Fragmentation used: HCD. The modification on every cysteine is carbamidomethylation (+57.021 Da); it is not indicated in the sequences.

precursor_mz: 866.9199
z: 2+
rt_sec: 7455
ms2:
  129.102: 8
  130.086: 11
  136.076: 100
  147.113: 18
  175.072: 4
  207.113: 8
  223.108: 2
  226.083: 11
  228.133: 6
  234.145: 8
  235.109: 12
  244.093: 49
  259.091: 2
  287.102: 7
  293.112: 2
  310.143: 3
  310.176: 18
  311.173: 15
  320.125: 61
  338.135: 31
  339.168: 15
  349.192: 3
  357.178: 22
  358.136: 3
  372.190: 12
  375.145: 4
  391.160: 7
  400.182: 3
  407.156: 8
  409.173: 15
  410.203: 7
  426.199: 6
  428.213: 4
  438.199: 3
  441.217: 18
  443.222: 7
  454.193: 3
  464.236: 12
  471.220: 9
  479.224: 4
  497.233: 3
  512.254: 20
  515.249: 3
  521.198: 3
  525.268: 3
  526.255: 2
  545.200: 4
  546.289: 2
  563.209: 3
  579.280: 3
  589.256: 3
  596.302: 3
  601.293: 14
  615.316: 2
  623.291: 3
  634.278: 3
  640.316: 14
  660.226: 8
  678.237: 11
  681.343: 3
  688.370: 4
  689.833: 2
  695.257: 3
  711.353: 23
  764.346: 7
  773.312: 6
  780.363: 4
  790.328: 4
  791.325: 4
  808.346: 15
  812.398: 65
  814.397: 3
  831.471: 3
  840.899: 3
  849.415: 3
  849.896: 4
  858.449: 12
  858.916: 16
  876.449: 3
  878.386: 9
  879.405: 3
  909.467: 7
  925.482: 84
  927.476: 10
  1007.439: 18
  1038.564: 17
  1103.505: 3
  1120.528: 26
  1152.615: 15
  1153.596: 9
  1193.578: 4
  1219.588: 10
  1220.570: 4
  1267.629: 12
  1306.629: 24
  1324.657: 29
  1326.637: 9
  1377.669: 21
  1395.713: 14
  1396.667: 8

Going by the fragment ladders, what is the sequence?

Precursor neutral mass is 1731.825 Da (m/z 866.9199, charge state 2+).

y ions: C-terminus first, starting mass water plus a proton (19.018):
y1 147.113: +128.095 = K
y2 310.176: +163.063 = Y
y3 441.217: +131.041 = M
y4 512.254: +71.037 = A
y5 640.316: +128.062 = Q
y6 711.353: +71.037 = A
y7 812.398: +101.045 = T
y8 925.482: +113.084 = L/I
y9 1038.564: +113.082 = L/I
y10 1152.615: +114.051 = N
y11 1267.629: +115.014 = D
y12 1324.657: +57.028 = G
y13 1395.713: +71.056 = A
Going from the last y ion to the whole peptide (MH+): 337.12 = a gap of unknown composition

Beginning at a proton (1.007), read the b ions from the N-terminus:
b2 175.072: +174.065 = a gap consistent with S + S
b3 338.135: +163.063 = Y
b4 409.173: +71.038 = A
b(n) 695.257: +286.084 = a gap of unknown composition
b(n) 808.346: +113.089 = L/I

From these steps alone: [174.065]YAGDNLLTAQAMYK. L = Leu or Ile.

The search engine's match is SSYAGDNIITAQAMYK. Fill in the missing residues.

SS accounts for the 174.065 gap (calc. 174.064).
Peptide mass: 1731.814 Da (calculated).

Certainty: very strong
Peak labels:
- y1-H2O, 129.102
- y1-NH3, 130.086
- immonium Y, 136.076
- y1, 147.113
- b2, 175.072
- internal YA-CO, 207.113
- internal NI, 228.133
- internal YA, 235.109
- internal AGD, 244.093
- internal GDN, 287.102
- a3, 310.143
- y2, 310.176
- b3-H2O, 320.125
- b3, 338.135
- internal AGDN, 358.136
- internal TAQA, 372.190
- b4-H2O, 391.160
- internal GDNI, 400.182
- internal YAGD, 407.156
- b4, 409.173
- y3, 441.217
- y4, 512.254
- b6-H2O, 563.209
- y5-NH3, 623.291
- y5, 640.316
- b7-NH3, 678.237
- y13-NH3^2, 689.833
- b7, 695.257
- y6, 711.353
- b8-H2O, 790.328
- b8-NH3, 791.325
- b8, 808.346
- y7, 812.398
- y15-H2O^2, 814.397
- y8, 925.482
- y9, 1038.564
- y10, 1152.615
- y11, 1267.629
- y12-H2O, 1306.629
- y12, 1324.657
- y13-H2O, 1377.669
- y13, 1395.713